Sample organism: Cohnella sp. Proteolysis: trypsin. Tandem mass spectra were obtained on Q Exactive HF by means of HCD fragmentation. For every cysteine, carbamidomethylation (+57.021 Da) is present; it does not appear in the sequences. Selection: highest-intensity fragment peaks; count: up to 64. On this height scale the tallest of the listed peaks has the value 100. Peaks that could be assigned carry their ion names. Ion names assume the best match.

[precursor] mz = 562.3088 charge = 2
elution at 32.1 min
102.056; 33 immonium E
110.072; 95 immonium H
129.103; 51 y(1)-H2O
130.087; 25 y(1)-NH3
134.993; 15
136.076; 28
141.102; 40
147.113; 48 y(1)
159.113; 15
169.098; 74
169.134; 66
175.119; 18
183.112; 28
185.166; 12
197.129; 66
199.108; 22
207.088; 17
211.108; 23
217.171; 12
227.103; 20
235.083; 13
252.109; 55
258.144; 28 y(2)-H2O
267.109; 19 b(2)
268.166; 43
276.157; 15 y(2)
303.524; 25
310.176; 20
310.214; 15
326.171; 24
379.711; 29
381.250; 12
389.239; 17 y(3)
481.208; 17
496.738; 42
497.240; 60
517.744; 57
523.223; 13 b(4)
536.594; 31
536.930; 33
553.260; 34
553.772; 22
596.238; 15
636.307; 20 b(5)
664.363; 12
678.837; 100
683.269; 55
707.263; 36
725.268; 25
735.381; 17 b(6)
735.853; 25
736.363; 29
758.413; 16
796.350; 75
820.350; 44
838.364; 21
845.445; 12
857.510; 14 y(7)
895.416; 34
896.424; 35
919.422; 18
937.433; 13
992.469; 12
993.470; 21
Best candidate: HEQQLVLEK (probable)
Precursor error: -0.2 ppm
Matched intensity: 20%
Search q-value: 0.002
Observed mass: 1122.603 Da
Order not shown by the fragments: H1-E2